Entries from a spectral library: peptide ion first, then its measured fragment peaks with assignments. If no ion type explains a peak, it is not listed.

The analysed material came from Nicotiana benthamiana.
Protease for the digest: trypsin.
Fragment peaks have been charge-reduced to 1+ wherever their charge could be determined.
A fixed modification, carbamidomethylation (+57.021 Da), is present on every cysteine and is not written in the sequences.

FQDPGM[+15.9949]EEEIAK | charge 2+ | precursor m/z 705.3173
    1019.471/100 "y(9)"
    120.081/87 "F immonium"
    955.473/44 "y(9)-CH4SO"
    276.134/42 "b(2)"
    391.161/34 "b(3)"
    1134.498/32 "y(10)"
    259.108/18 "b(2)-NH3"
    244.093/16 "internal-QD"
    1070.500/14 "y(10)-CH4SO"
    374.134/14 "b(3)-NH3"
    147.113/11 "y(1)"
    129.102/11 "y(1)-H2O"
    922.419/10 "y(8)"
    218.150/8 "y(2)"
    718.362/5 "y(6)"
    689.245/5 "internal-PGM[+15.9949]EEE"
    589.319/5 "y(5)"
    130.086/5 "y(1)-NH3"
    460.277/4 "y(4)"
    858.421/4 "y(8)-CH4SO"
    201.123/4 "y(2)-NH3"
    1244.545/4 "y(11)-H2O"
    248.139/3 "a(2)"
    1409.621/3 "p"
    101.071/3 "Q immonium"
    431.159/3 "internal-PGM[+15.9949]E"
    331.233/3 "y(3)"
    216.098/3 "internal-QD-CO"
    560.202/3 "internal-PGM[+15.9949]EE"
    865.397/3 "y(7)"
    302.117/2 "internal-PGM[+15.9949]"
    215.139/2 "internal-EI-CO"
    102.055/2 "E immonium"
    185.092/2 "internal-DP-CO"
    1001.459/2 "y(9)-H2O"
    213.087/2 "internal-DP"
    1116.489/2 "y(10)-H2O"
    200.139/1 "y(2)-H2O"
    243.134/1 "internal-EI"
    155.081/1 "internal-PG"
Probability correct: 99%

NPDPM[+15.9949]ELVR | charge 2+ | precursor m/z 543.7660
    760.402/100 "y(6)"
    696.404/46 "y(6)-CH4SO"
    175.119/21 "y(1)"
    212.103/20 "b(2)"
    310.103/18 "b(3)-NH3"
    195.076/17 "b(2)-NH3"
    972.481/15 "y(8)"
    875.429/11 "y(7)"
    102.055/9 "E immonium"
    516.314/8 "y(4)"
    274.187/8 "y(2)"
    387.271/7 "y(3)"
    742.392/6 "y(6)-H2O"
    184.108/6 "a(2)"
    158.092/5 "y(1)-NH3"
    811.431/5 "y(7)-CH4SO"
    327.130/5 "b(3)"
    663.349/4 "y(5)"
Probability correct: 99%

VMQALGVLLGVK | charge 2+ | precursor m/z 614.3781
    203.121/100 "a(2)"
    685.461/94 "y(7)"
    869.582/70 "y(9)"
    798.545/53 "y(8)"
    997.641/49 "y(10)"
    101.071/37 "Q immonium"
    980.614/31 "y(10)-NH3"
    147.113/26 "y(1)"
    129.102/21 "y(1)-H2O"
    303.202/20 "y(3)"
    231.117/20 "b(2)"
    529.371/19 "y(5)"
    104.053/17 "M immonium"
    416.287/17 "y(4)"
    359.174/16 "b(3)"
    331.143/14 "internal-MQA"
    130.086/14 "y(1)-NH3"
    430.211/12 "b(4)"
    628.439/9 "y(6)"
    313.187/9 "internal-QAL"
    383.265/7 "internal-LGVL"
    444.227/6 "internal-MQAL"
Probability correct: 99%